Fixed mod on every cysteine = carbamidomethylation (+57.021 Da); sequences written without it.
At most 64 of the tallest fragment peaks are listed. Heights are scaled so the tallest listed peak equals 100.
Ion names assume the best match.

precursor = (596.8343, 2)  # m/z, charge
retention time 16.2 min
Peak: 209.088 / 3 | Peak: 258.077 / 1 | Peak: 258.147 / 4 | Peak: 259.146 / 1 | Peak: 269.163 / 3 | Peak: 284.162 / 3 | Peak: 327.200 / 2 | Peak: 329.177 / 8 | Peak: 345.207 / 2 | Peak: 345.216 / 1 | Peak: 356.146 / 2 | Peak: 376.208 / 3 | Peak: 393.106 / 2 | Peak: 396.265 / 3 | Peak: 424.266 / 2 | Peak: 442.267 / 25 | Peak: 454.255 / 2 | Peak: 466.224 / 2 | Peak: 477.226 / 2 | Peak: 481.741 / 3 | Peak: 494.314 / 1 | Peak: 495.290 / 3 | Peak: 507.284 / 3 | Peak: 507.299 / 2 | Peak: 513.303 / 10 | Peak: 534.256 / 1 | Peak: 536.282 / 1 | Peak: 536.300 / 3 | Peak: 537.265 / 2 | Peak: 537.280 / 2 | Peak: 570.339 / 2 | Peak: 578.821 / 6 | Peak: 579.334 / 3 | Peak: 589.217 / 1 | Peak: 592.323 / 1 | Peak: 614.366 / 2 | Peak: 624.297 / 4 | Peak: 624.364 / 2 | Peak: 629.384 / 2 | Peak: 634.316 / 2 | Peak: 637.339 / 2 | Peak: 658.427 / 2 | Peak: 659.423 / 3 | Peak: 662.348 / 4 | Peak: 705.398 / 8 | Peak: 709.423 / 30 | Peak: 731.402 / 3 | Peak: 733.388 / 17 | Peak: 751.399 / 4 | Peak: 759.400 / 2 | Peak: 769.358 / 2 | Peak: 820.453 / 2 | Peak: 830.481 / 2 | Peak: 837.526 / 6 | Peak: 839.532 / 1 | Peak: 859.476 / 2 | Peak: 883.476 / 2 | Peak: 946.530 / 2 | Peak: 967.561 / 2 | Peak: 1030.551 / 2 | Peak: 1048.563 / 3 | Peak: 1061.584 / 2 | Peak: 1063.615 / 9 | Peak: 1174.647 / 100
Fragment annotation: 345.216 [y3 +PTK], 442.267 [y4 +P], 513.303 [y5 +A], 709.423 [y7 +PV], 837.526 [y8 +K], 1063.615 [y10 +PE], 356.146 [b3 +EPE], 751.399 [b7], 376.208 [b7²⁺], 327.200 [y3-H2O], 495.290 [y5-H2O], 209.088 [b2-H2O], 466.224 [b4-H2O], 662.348 [b6-H2O], 733.388 [b7-H2O]
Putative IDs:
* EPEKPVAPPTK (prob. 99%)
Modifications: none | Calculated monoisotopic mass: 1191.6499 Da | Bonds covered: 6 of 10 | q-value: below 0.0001 | Observed mass: 1191.654 Da | Residues the ladder does not order: P2-E3, P5-V6, P9-K11

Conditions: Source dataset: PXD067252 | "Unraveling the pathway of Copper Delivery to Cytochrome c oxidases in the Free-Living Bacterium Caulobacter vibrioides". The sample comes from Caulobacter vibrioides NA1000. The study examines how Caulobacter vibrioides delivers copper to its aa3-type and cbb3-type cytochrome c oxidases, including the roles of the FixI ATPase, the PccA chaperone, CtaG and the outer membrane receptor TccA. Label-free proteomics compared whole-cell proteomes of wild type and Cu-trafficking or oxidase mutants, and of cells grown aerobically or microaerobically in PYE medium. Sample conditions: strain: NA1000; material: whole cells. Proteolytic enzyme: trypsin. Run on timsTOF Pro.